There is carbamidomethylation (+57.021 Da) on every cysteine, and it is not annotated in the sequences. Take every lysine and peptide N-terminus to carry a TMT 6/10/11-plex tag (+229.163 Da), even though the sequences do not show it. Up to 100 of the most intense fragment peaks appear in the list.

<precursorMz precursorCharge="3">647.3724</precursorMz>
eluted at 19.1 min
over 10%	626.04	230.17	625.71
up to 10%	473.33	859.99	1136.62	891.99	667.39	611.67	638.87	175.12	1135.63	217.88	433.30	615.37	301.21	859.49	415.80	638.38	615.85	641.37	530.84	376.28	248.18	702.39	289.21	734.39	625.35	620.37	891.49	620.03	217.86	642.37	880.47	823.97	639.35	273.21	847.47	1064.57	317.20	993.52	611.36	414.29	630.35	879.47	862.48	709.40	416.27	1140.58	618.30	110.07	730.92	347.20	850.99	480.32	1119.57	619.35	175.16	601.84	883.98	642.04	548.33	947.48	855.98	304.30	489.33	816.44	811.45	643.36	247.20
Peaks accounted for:
m/z 376.28: y1
m/z 473.33: y2
m/z 415.80: y3 2+
m/z 480.32: y4 2+
m/z 530.84: y5 2+
m/z 638.87: y7 2+
m/z 317.20: b1
m/z 416.27: b2
m/z 734.39: b9 2+
m/z 289.21: a1
m/z 489.33: a3
m/z 626.04: precursor-CH4SO 3+
m/z 641.37: precursor-H2O 3+
m/z 230.17: whole tag
Candidate peptides: {"SVTM(ox)SETEKPK": 0.90}
Molecular formula: C75[13C]12H149N16[15N]3O27S
Theoretical neutral mass: 1939.0905 Da
Cleavages seen: 8 of 10
Observed mass: 1939.095 Da

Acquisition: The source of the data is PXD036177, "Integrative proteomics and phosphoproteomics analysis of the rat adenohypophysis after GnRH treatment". The sample was taken from Rattus norvegicus. The sample: material: adenohypophysis; multiplexed conditions: negative control and GnRH (gonadorelin) treated. Protease: trypsin. Spectra from Q Exactive HF, fragmentation method HCD.